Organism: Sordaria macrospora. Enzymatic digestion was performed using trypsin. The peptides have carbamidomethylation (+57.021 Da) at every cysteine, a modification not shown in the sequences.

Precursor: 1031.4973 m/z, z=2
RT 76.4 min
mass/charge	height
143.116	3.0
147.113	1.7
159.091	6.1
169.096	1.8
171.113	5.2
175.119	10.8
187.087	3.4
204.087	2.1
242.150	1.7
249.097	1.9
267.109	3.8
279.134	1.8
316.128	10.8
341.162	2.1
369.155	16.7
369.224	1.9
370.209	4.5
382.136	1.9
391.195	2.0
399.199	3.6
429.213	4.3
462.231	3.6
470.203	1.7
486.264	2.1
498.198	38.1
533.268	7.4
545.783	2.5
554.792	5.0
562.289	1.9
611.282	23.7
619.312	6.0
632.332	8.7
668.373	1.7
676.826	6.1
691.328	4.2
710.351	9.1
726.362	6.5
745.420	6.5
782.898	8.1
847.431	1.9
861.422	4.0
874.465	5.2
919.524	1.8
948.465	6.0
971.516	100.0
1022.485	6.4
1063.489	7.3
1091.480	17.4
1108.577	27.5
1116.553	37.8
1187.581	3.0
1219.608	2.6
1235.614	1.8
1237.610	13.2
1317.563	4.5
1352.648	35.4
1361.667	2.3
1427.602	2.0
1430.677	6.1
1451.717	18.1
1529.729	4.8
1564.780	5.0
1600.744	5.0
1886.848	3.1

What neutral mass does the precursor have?
Result 2060.980 Da; calc: (m/z − 1.00728) × 2.

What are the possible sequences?
(pyro)-QAWELVDEHPEIVAATDR
Probability correct: 99%
Other possibilities: n/a

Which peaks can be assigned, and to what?
y1 (175.119), y3 (391.195), y4 (462.231), y5 (533.268), y6 (632.332), y7 (745.420), y8 (874.465), y9 (971.516), y9 2+ (486.264), y10 (1108.577), y10 2+ (554.792), y11 (1237.610), y11 2+ (619.312), y12 (1352.648), y12 2+ (676.826), y13 (1451.717), y13 2+ (726.362), y14 (1564.780), y14 2+ (782.898), y15 2+ (847.431), b3 (369.155), b4 (498.198), b5 (611.282), b6 (710.351), b9 (1091.480), b11 (1317.563), b12 (1430.677), b13 (1529.729), y10-H2O 2+ (545.783), y11-H2O (1219.608), a3 (341.162), a4 (470.203), a9 (1063.489), p-H2O 2+ (1022.485), int VA (171.113), int VAA (242.150), int EH-H2O (249.097), int EH (267.109), int WE (316.128), int DEH (382.136), int WEL (429.213), imm. W (159.091)

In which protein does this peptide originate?
Vps41 beta-propeller domain-containing protein (SMACR_07507, A0A8S8ZB61), residues 697 to 714.

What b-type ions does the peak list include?
b3, b4, b5, b6, b9, b11, b12 and b13.

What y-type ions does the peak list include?
y1, y3, y4, y5, y6, y7, y8, y9, y10, y11, y12, y13, y14 and y15.

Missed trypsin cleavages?
None were missed.